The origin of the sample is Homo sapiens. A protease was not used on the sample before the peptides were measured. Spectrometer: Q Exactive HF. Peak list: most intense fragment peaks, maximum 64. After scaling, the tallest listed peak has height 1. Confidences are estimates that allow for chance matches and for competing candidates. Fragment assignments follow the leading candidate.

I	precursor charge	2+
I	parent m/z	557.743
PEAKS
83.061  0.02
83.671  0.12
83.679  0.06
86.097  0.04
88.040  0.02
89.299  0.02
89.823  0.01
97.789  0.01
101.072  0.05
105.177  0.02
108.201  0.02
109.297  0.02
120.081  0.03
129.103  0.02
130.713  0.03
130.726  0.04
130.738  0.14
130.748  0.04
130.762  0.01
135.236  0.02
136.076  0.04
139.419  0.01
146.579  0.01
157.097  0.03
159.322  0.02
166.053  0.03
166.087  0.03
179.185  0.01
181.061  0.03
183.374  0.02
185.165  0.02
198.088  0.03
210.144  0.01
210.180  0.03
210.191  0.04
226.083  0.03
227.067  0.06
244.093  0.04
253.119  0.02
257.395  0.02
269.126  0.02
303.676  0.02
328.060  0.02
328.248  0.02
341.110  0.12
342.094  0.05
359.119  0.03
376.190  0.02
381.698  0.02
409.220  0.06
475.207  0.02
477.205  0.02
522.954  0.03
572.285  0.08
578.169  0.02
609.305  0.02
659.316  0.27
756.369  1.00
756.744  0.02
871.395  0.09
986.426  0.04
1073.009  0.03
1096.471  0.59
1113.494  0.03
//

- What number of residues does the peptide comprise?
  A total of 9 residues.

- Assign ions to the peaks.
  166.087 [y1+], 253.119 [y2+], 409.220 [y3+], 572.285 [y4+], 659.316 [y5+], 756.369 [y6+], 871.395 [y7+], 986.426 [y8+], 244.093 [b2+], 359.119 [b3+], 475.207 [b8++], 226.083 [b2-H2O+], 227.067 [b2-NH3+], 341.110 [b3-H2O+], 342.094 [b3-NH3+], 101.072 [a1+], 88.040 [imm(D)], 120.081 [imm(F)], 136.076 [imm(Y)]

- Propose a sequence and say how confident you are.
  1. QDDPSYRSF, confident, 99%

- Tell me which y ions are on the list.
  y1, y2, y3, y4, y5, y6, y7 and y8.

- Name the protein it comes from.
  Catenin beta-1 (CTNNB1, P35222), residues 711 to 719.

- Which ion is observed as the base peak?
  mz=756.369; ion=y6+; description=the last 6 residues (PSYRSF), charge 1+